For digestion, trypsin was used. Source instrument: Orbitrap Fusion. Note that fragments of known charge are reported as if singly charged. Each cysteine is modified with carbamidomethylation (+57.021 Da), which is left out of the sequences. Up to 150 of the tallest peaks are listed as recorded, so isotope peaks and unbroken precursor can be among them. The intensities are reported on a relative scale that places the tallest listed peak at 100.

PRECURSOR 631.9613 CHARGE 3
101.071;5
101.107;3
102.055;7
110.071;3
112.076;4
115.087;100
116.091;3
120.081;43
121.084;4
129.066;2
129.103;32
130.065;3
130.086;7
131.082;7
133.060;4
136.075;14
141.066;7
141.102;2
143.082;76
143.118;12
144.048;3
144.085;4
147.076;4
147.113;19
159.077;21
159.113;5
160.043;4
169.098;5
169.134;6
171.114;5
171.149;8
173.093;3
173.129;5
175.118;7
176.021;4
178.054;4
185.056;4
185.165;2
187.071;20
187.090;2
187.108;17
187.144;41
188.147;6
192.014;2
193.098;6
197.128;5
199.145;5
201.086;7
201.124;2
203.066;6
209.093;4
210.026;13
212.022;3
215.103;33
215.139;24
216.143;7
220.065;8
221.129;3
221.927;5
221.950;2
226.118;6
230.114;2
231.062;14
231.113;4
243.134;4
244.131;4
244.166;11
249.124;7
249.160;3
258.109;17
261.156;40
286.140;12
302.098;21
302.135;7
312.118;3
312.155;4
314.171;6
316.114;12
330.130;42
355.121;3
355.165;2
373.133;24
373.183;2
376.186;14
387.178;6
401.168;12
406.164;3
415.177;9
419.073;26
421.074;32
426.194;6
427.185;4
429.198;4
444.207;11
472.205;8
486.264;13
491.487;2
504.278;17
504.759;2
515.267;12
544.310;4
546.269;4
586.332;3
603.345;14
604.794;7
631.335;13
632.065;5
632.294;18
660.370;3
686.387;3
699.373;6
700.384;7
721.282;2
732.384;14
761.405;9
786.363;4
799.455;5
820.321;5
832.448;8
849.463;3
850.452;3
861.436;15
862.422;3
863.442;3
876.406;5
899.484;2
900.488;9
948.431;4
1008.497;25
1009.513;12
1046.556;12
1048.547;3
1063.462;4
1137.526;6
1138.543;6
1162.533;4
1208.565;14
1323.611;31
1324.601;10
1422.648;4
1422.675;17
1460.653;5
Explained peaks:
y1: 147.113
y2: 261.156
y2(2+): 131.082
y3: 376.186
y4: 504.278
y5: 603.345
y6: 732.384
y7: 861.436
y8: 1008.497
y8(2+): 504.759
y9: 1137.526
y10: 1208.565
y10(2+): 604.794
y11: 1323.611
y12: 1422.675
y15(2+): 876.406
b2: 143.082
b3: 258.109
b4: 373.133
b5: 472.205
y1-18: 129.103
y1-17: 130.086
y2-17: 244.131
y4-18: 486.264
b4-18: 355.121
a2: 115.087
a3: 230.114
a5: 444.207
internal-AD-28: 159.077
internal-VV-28: 171.149
internal-AE-28: 173.093
internal-AD: 187.071
internal-DV-28: 187.108
internal-VV: 199.145
internal-AE: 201.086
internal-DD-28: 203.066
internal-DV: 215.103
internal-DD: 231.062
internal-VDA: 286.140
internal-ADD: 302.098
internal-DVV: 314.171
internal-DAE: 316.114
internal-DDV: 330.130
internal-ADDV: 401.168
internal-EFE: 406.164
internal-DDVV: 429.198
imm(K): 101.107
imm(E): 102.055
imm(F): 120.081
a2 isotope: 116.091
imm(F) isotope: 121.084
b2 isotope: 144.085
Leading candidate: AADDVVDAEFEEVKDNK
Chance of being right: 99%
Formula: C80H124N20O33; Theoretical neutral mass: 1892.8640 Da; Error: -1.0 ppm; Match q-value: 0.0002; Observed mass: 1892.862 Da